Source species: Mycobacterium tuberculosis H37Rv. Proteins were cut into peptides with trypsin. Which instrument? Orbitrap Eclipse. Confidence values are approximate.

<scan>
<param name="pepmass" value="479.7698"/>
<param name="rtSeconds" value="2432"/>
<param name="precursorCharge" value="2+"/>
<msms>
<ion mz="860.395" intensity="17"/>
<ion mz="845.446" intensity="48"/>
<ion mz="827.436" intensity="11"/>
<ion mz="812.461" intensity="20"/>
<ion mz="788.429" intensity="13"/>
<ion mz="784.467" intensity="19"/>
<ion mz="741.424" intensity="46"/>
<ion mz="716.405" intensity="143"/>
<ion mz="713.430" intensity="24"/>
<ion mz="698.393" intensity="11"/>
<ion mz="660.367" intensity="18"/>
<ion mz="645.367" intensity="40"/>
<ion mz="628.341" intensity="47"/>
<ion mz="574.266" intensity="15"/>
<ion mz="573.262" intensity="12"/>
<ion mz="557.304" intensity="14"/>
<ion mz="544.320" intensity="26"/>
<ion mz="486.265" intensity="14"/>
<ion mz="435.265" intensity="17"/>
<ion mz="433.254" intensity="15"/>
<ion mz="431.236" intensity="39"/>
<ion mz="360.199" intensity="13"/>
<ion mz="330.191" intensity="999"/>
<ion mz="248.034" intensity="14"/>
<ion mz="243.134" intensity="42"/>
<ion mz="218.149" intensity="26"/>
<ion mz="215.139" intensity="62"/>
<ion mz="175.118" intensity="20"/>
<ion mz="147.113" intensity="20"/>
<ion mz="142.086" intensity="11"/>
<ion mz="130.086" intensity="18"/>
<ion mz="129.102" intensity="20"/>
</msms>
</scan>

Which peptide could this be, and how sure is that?
  IEATIANAR (prob. 99%)

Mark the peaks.
175.118 y1 | 215.139 a2 | 243.134 b2 | 360.199 y3 | 431.236 y4 | 544.320 y5 | 628.341 y6-NH3 | 645.367 y6 | 698.393 y7-H2O | 716.405 y7 | 827.436 y8-H2O | 845.446 y8
Apparently also in the isolation window: TRLDAALAK [z=2] - 147.113 y1 | 218.149 y2 | 486.265 b4 | 557.304 b5 | 741.424 b7 | 812.461 b8